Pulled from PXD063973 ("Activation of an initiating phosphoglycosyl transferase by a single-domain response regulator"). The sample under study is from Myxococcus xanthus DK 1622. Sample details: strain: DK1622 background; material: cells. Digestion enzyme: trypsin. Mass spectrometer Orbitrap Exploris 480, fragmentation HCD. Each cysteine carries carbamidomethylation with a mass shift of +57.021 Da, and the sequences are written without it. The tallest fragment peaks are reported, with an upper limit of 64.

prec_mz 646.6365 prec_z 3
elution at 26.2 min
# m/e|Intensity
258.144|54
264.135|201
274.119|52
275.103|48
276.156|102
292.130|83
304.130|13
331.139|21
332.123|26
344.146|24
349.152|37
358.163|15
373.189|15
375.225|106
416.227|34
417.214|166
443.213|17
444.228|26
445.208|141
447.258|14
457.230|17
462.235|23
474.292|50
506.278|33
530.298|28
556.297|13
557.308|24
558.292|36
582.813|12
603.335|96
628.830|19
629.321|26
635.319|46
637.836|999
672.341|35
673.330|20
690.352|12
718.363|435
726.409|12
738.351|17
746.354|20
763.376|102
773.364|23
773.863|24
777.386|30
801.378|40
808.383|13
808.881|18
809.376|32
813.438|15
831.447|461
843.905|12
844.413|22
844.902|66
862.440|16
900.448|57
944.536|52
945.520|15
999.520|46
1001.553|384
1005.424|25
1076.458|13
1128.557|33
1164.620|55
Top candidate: MLGSVSEADDAVQETMVR
Match probability: 90%
Elemental formula: C78H132N22O31S2
Calculated mass: 1936.8870 Da
Error: +0.3 ppm
Bonds covered: 5 of 17
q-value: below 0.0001
Source protein: RNA polymerase sigma-70 factor, ECF subfamily (MXAN_6058, Q1CZI0)
Location: 29-46
Observed mass: 1936.888 Da
Order not shown by the fragments: M1-D10, T15-R18
Marked peaks: y4 at 506.28, y5 at 635.32, y6 at 763.38, y7 at 862.44, b10 at 1005.42, b11 at 1076.46, y6-NH3 at 746.35, y6-H2O++ at 373.19
Looks chimeric with: QYGLIDEVVEK [z=2] - y2 at 276.16, b2 at 292.13, b3 at 349.15, y3 at 375.23, b4 at 462.24, y4 at 474.29, y5 at 603.34, y6 at 718.36, y7 at 831.45, y8 at 944.54, y9 at 1001.55, y10 at 1164.62